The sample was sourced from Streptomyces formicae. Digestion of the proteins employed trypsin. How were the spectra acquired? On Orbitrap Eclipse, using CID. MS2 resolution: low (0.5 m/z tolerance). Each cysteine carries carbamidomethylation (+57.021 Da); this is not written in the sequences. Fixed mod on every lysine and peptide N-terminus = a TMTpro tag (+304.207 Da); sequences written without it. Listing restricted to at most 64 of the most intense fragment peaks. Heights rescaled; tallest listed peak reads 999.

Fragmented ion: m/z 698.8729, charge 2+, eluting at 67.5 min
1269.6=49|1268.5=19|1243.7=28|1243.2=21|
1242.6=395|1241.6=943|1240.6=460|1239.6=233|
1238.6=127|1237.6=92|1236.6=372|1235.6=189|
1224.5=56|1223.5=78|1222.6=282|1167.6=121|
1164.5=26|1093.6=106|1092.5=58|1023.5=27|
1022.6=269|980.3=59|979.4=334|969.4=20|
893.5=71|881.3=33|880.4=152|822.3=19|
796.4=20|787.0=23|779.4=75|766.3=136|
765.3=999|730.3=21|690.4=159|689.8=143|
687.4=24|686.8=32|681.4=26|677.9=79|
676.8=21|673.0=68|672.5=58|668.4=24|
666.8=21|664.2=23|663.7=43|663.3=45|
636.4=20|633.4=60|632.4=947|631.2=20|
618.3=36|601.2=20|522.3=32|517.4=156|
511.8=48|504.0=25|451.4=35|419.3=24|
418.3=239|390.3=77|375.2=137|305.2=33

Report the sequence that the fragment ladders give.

In neutral form, the 2+ precursor at m/z 698.8729 has a mass of 1395.731 Da.

y series, read from the C-terminus, starting from water plus a proton (19.018):
y? 375.2: +356.2 = a gap (residues unknown)
y? 618.3: +243.1 = a gap that could be D + Q, or E + N, or G + W, or R + S
y? 765.3: +147.0 = F
y? 880.4: +115.1 = D
y? 979.4: +99.0 = V
MH+ exceeds the last y ion by 417.3, corresponding to L/I with the terminal +304.21

With a proton (1.007) as the starting point, the b ladder from the N-terminus reads:
b1 418.3: +417.3 = L/I with the terminal +304.21
b2 517.4: +99.1 = V
b3 632.4: +115.0 = D
b4 779.4: +147.0 = F
b5 893.5: +114.1 = N
b6 1022.6: +129.1 = E
b7 1093.6: +71.0 = A
b8 1222.6: +129.0 = E
Interval from the last b ion to the full peptide (MH+ less H2O): 156.1 = R

The spectrum matches LVDFNEAER, whose calculated mass is 1395.732 Da. The mass differences alone cannot distinguish L from I.

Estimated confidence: 0.99
Interpreted peaks: y3+ at 375.2, y5+ at 618.3, y6+ at 765.3, y7+ at 880.4, y8+ at 979.4, b1+ at 418.3, b2+ at 517.4, b3+ at 632.4, b4+ at 779.4, b5+ at 893.5, b6+ at 1022.6, b7+ at 1093.6, b8+ at 1222.6, y5-NH3+ at 601.2, a1+ at 390.3, precursor-H2O++ at 689.8, b1+ isotope at 419.3, b3+ isotope at 633.4, y6+ isotope at 766.3, y7+ isotope at 881.3, y8+ isotope at 980.3, b6+ isotope at 1023.5, b8+ isotope at 1223.5